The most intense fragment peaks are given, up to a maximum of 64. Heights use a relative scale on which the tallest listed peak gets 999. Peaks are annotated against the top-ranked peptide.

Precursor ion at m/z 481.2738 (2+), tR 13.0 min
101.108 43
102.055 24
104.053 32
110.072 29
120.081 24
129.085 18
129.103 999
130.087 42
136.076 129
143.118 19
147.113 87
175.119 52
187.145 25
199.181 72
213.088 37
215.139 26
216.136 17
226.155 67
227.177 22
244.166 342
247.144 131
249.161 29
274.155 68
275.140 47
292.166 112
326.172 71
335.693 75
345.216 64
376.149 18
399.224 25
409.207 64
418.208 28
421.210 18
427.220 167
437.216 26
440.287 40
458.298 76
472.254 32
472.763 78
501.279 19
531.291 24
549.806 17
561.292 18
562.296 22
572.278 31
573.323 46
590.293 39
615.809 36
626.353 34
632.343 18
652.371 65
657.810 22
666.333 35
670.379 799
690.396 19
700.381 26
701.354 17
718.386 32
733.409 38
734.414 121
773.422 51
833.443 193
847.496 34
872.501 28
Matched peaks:
y(1) +K	147.11
y(2) +P	244.17
y(3) +T	345.22
y(4) +L	458.30
y(5) +D	573.32
y(6) +P	670.38
y(6)²⁺	335.69
y(7) +Y	833.44
b(2) +KY	292.17
y(1)-H2O	129.10
y(1)-NH3	130.09
y(2)-H2O	226.16
y(4)-H2O	440.29
y(6)-H2O	652.37
b(2)-H2O	274.16
b(2)-NH3	275.14
b(6)-NH3	701.35
a(1)	101.11
parent-NH3²⁺	472.76
internal LT-CO	187.15
internal PD	213.09
internal LT	215.14
internal PDL	326.17
internal YPD	376.15
internal PDLT	427.22
immonium Y	136.08
Proposed sequence: KYPDLTPK - 0.99
Mods: none
Molecular formula: C45H72N10O13
Monoisotopic mass: 960.5280 Da
Precursor error: +5.2 ppm
Share of listed intensity explained: 74%
Bonds covered: 7 of 7
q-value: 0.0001
Protein: Phenylalanine--tRNA ligase beta subunit (pheT, Q6LXU2)
Location: 272-279
Organism: Methanococcus maripaludis

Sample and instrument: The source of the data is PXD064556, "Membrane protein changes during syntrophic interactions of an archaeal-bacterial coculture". Species in the dataset: Nitratidesulfovibrio vulgaris str. Hildenborough and Methanococcus maripaludis S2. The sample: treatment: monoculture; material: whole cells; medium: CCMA medium, anaerobic, 37 °C; time: stationary phase. Cleaved with trypsin. Fragment spectra were generated by HCD and measured on Orbitrap Exploris 480.